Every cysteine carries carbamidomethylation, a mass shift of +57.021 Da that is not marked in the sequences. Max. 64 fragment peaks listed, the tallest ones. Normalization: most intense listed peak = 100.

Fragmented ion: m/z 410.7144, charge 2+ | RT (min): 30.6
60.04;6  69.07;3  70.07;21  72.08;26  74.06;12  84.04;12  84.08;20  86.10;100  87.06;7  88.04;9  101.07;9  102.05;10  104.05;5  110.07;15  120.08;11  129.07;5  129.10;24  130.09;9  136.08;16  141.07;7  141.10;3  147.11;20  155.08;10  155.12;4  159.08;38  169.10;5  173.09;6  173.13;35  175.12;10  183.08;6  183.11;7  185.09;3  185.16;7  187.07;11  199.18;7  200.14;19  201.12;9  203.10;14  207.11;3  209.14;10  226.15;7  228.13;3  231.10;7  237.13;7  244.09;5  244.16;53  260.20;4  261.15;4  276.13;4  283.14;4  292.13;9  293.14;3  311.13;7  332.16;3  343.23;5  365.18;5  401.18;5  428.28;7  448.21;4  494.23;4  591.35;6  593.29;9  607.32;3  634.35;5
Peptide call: DAGAYVPK - 99%
Precursor mass error: +1.9 ppm
Explained intensity: 38%
Backbone bonds with an ion: 5 of 7
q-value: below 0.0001
Neutral mass: 819.414 Da
Peak assignments: {"147.11": "y1", "244.16": "y2", "343.23": "y3", "634.35": "y6", "187.07": "b2", "244.09": "b3", "129.10": "y1-18", "130.09": "y1-17", "226.15": "y2-18", "88.04": "a1", "159.08": "a2", "292.13": "int. GAY", "70.07": "imm P", "72.08": "imm V", "84.08": "imm K-17", "136.08": "imm Y"}

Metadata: Species sampled: Sparus aurata. The sample: material: skin mucus; treatment: hypoxia. Protein cleavage by trypsin. The instrument in this experiment was Q Exactive.